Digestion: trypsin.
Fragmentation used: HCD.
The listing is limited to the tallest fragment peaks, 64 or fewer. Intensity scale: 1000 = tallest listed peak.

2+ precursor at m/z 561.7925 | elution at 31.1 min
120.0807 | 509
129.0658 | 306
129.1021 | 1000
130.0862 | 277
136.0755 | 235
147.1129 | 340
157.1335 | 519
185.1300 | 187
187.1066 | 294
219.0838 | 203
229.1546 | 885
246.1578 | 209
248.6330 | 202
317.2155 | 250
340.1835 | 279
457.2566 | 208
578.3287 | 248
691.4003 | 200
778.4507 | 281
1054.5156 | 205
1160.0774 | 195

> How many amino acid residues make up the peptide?
Number of residues: 11.

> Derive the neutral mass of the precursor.
By the relation M = (m/z − 1.00728) × 2, M is 1121.570 Da.

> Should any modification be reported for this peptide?
No, nothing to report.

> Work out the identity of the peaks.
120.0807 imm F, 129.0658 b2, 129.1021 y1-H2O, 130.0862 y1-NH3, 147.1129 y1, 317.2155 y3, 578.3287 y5, 691.4003 y6, 778.4507 y7

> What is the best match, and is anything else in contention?
GADTSIFNGIK 0.99